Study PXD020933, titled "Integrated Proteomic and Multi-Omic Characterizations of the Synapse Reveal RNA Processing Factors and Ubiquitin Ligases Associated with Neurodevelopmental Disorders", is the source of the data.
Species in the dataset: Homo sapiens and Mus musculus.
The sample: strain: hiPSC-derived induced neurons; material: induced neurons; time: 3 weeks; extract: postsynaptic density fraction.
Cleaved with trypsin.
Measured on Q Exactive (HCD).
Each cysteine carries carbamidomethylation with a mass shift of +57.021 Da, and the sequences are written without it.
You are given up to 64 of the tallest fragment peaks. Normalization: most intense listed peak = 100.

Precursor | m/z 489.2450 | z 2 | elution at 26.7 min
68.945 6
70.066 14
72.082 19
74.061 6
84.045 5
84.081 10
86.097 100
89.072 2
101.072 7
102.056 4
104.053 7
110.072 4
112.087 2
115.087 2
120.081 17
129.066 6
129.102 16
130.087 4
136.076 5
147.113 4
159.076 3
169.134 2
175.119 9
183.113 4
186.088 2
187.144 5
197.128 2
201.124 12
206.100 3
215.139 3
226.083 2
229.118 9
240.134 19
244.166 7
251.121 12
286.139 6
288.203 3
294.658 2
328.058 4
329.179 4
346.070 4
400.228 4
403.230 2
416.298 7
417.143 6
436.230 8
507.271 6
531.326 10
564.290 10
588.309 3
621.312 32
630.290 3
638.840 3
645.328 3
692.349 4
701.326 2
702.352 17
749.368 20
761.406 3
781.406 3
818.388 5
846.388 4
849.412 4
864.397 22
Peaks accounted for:
| m/z | ion |
|---|---|
| 175.119 | y1 +R |
| 436.230 | y4 +GGF |
| 507.271 | y5 +A |
| 564.290 | y6 +G |
| 621.312 | y7 +G |
| 692.349 | y8 +A |
| 749.368 | y9 +G |
| 864.397 | y10 +S(+27.99) |
| 229.118 | b2 +LS(+27.99) |
| 286.139 | b3 +G |
| 846.388 | y10-18 |
| 201.124 | a2 |
| 101.072 | int. GA-28 |
| 129.066 | int. GA |
| 186.088 | int. GAG |
| 86.097 | imm(L/I) |
| 112.087 | imm(R-17) |
| 120.081 | imm(F) |
Putative peptide: LS(+27.99)GAGGAGGFR
Probability: 0.90
Share of listed intensity explained: 51% | Backbone bonds with an ion: 8 of 10